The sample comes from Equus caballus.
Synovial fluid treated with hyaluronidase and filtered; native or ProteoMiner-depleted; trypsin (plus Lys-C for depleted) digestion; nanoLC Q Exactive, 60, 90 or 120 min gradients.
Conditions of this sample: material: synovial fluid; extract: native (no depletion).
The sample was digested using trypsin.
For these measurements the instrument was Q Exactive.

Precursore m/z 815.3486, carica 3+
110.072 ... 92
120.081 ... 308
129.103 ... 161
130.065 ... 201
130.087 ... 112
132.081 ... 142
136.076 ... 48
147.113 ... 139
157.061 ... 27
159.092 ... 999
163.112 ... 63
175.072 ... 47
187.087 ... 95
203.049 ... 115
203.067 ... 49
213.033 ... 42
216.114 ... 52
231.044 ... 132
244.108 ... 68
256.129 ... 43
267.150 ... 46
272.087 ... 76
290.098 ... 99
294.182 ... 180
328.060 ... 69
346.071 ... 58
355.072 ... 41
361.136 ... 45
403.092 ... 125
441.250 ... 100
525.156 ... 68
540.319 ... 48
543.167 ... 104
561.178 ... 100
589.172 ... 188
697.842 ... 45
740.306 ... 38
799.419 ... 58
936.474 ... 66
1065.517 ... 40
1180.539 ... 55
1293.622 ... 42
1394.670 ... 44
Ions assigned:
* 110.07 = imm(H)
* 120.08 = imm(F)
* 129.10 = y1-H2O
* 130.09 = y1-NH3
* 147.11 = y1
* 157.06 = internal-SS-H2O
* 159.09 = imm(W)
* 175.07 = internal-SS
* 203.05 = a2
* 203.07 = internal-SD
* 213.03 = b2-H2O
* 216.11 = internal-GW-CO
* 231.04 = b2
* 244.11 = internal-GW
* 272.09 = internal-SSD-H2O
* 290.10 = internal-SSD
* 294.18 = y2
* 328.06 = b3-H2O
* 346.07 = b3
* 361.14 = internal-SSDA
* 403.09 = b4
* 441.25 = y3
* 540.32 = y4
* 561.18 = a5
* 589.17 = b5
* 697.84 = y12++
* 799.42 = y7
* 936.47 = y8
* 1065.52 = y9
* 1180.54 = y10
* 1293.62 = y11
* 1394.67 = y12
Peptide: C[+39.9949]SDGWSSDATTLDEHGAMVFFK (75%)
Observed mass: 2443.024 Da